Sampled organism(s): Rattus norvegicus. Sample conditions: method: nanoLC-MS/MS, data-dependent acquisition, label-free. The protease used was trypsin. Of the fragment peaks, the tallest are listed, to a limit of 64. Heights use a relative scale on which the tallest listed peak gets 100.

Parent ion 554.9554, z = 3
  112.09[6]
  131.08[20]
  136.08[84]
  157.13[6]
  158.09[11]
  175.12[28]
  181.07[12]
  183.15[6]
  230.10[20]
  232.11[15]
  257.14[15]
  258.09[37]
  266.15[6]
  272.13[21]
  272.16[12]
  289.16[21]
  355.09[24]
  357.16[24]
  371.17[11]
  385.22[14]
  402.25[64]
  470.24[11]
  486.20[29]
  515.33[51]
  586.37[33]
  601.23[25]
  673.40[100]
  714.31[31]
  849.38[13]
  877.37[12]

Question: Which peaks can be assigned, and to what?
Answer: 175.12 y1 +R | 289.16 y2 +N | 402.25 y3 +L | 515.33 y4 +I | 586.37 y5 +A | 673.40 y6 +S | 371.17 b3 +LPC[Carbamidomethyl] | 470.24 b4 +V | 714.31 b6 +ED | 877.37 b7 +Y | 158.09 y1-NH3 | 272.13 y2-NH3 | 385.22 y3-NH3 | 183.15 a2 | 849.38 a7 | 230.10 int(PC[Carbamidomethyl]-CO) | 258.09 int(PC[Carbamidomethyl]) | 272.16 int(LSA) | 357.16 int(PC[Carbamidomethyl]V) | 486.20 int(PC[Carbamidomethyl]VE) | 601.23 int(PC[Carbamidomethyl]VED) | 112.09 imm(R-NH3) | 136.08 imm(Y)

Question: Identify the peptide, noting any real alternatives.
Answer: LPC[Carbamidomethyl]VEDYLSAILNR
Match confidence: almost certain

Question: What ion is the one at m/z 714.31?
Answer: Ion b6 is the peak at m/z 714.31: the first 6 residues (LPCVED), charge 1+.